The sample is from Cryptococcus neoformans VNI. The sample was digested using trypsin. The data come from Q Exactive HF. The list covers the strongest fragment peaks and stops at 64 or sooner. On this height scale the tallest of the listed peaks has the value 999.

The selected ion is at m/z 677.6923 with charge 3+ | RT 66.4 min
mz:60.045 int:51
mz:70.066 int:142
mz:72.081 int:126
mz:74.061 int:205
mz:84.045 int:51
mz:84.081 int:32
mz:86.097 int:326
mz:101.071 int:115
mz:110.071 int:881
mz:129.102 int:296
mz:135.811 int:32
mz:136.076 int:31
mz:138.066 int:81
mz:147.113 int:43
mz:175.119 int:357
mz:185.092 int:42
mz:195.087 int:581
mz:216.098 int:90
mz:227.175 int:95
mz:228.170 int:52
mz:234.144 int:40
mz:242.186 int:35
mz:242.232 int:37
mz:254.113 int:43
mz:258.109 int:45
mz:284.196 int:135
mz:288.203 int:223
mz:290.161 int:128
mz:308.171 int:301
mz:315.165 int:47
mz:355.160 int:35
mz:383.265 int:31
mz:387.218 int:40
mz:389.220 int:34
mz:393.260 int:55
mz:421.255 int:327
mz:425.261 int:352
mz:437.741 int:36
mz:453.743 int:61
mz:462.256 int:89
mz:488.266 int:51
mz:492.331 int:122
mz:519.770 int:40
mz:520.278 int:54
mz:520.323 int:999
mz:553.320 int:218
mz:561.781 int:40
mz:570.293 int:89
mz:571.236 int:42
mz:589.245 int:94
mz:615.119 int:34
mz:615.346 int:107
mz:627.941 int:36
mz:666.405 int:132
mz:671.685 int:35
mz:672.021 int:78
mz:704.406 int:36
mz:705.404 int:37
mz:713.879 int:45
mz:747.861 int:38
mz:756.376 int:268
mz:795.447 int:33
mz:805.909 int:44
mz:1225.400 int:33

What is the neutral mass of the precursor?
The neutral mass is 2030.055 Da, from (m/z − 1.00728) × 3.

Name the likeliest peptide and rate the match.
HGLLVPSSTTDQELQHLR 0.99

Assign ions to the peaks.
60.045 S immonium, 70.066 P immonium, 72.081 V immonium, 74.061 T immonium, 84.045 E-H2O immonium, 86.097 L/I immonium, 101.071 Q immonium, 110.071 H immonium, 175.119 y1+, 185.092 int(PS), 195.087 b2+, 227.175 int(LL), 258.109 int(QE), 284.196 int(GLL), 288.203 y2+, 290.161 b3-H2O+, 308.171 b3+, 383.265 int(GLLV), 387.218 b8-H2O++, 389.220 y6-H2O++, 393.260 a4+, 421.255 b4+, 425.261 y3+, 437.741 b9-H2O++, 453.743 y7-NH3++, 462.256 y7++, 488.266 b10-H2O++, 492.331 a5+, 519.770 y8++, 520.323 b5+, 553.320 y4+, 561.781 y9-NH3++, 570.293 y9++, 589.245 int(PSSTTD), 666.405 y5+, 671.685 precursor-H2O+++, 672.021 precursor-NH3+++, 704.406 b7+, 747.861 y13-NH3++, 756.376 y13++, 795.447 y6+, 805.909 y14++

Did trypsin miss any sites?
There are none.

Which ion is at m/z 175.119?
The peak at m/z 175.119 is y1+: the last residue (R), charge 1+.

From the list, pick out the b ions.
b2, b3, b4, b5 and b7.

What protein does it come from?
Eukaryotic translation initiation factor 6 (TIF6, J9VT09), residues 68 to 85.